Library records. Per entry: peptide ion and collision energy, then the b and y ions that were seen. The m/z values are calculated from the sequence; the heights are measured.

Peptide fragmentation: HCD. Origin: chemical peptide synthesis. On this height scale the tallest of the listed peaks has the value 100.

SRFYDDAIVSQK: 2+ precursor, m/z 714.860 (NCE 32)
(147.113, 31)(y1+) (244.140, 5)(b2+) (275.171, 13)(y2+) (362.203, 56)(y3+) (428.185, 4)(b7++) (461.272, 17)(y4+) (484.727, 5)(b8++) (534.261, 4)(b9++)
(645.393, 12)(y6+) (669.299, 30)(b5+) (760.420, 4)(y7+) (784.326, 47)(b6+) (855.363, 65)(b7+) (968.447, 100)(b8+) (1067.516, 57)(b9+) (1154.548, 22)(b10+)
(1282.606, 16)(b11+)

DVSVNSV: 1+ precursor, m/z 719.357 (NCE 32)
(205.118, 15)(y2+) (215.103, 60)(b2+) (302.135, 100)(b3+) (319.161, 26)(y3+) (401.203, 12)(b4+) (418.230, 3)(y4+) (505.262, 3)(y5+) (515.246, 5)(b5+)
(602.278, 6)(b6+)

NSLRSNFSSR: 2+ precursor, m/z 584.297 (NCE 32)
(175.119, 80)(y1+) (202.082, 42)(b2+) (262.151, 12)(y2+) (315.166, 11)(b3+) (349.183, 14)(y3+) (410.209, 5)(b7++) (427.217, 8)(y7++) (471.267, 24)(b4+)
(483.759, 18)(y8++) (496.251, 23)(y4+) (527.275, 14)(y9++) (610.294, 23)(y5+) (672.342, 22)(b6+) (697.326, 100)(y6+) (819.411, 33)(b7+) (906.443, 30)(b8+)
(993.475, 38)(b9+)